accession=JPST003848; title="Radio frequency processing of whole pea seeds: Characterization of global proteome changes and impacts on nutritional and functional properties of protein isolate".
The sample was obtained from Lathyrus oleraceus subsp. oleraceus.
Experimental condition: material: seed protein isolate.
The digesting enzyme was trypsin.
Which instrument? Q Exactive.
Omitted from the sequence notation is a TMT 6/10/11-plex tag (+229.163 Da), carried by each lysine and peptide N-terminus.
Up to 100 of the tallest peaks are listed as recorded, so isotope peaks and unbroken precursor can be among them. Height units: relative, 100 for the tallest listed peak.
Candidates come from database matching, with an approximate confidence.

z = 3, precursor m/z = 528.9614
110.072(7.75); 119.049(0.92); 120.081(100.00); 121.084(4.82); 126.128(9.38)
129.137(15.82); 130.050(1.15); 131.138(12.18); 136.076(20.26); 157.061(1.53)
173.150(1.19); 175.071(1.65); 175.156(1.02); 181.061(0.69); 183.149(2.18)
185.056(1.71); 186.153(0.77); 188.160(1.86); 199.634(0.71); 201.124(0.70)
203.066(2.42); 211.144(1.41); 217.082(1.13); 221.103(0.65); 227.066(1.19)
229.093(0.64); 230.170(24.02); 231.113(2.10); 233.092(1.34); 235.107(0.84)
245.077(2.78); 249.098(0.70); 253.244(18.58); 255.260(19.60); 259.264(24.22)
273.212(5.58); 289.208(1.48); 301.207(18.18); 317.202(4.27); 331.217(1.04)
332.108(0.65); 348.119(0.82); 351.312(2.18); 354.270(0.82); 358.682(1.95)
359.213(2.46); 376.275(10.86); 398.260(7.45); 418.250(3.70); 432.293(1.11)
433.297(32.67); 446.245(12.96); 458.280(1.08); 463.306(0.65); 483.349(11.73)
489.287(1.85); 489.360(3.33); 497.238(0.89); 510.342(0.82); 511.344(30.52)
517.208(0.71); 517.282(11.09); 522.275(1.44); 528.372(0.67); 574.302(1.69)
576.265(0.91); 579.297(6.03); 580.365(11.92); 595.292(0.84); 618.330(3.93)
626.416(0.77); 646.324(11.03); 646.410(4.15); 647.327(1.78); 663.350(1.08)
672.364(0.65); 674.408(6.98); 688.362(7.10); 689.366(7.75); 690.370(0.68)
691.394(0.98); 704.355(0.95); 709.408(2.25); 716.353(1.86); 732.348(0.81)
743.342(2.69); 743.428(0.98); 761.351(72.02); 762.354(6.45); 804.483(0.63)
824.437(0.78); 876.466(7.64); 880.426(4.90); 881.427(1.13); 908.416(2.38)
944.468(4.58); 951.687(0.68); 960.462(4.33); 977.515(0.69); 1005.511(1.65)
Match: APIYSN(deam)EFGK, probability 0.98
Modifications: deamidation on N6
Molecular formula: C68[13C]8H115N13[15N]2O21
Monoisotopic mass: 1583.8601 Da
Share of listed intensity explained: 55%
Bonds covered: 9 of 9
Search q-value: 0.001
Neutral mass: 1583.862 Da
Order taken from the database: none
Peak labels: 120.081 F immonium, 121.084 F immonium 13C, 126.128 reporter ion, 129.137 reporter ion, 131.138 reporter ion, 136.076 Y immonium, 175.071 int SN(deam)-CO, 183.149 int PI-CO, 185.056 int SN(deam)-H2O, 203.066 int SN(deam), 211.144 int PI, 217.082 int N(deam)E-CO, 227.066 int N(deam)E-H2O, 230.170 whole tag, 245.077 int N(deam)E, 273.212 a1+, 301.207 b1+, 332.108 int SN(deam)E, 376.275 y1+, 398.260 b2+, 433.297 y2+, 483.349 a3+, 511.344 b3+, 576.265 int PIYSN(deam), 580.365 y3+, 646.410 a4+, 674.408 b4+, 691.394 y4-H2O+, 709.408 y4+, 743.428 b5-H2O+, 824.437 y5+, 876.466 b6+, 977.515 a7+, 1005.511 b7+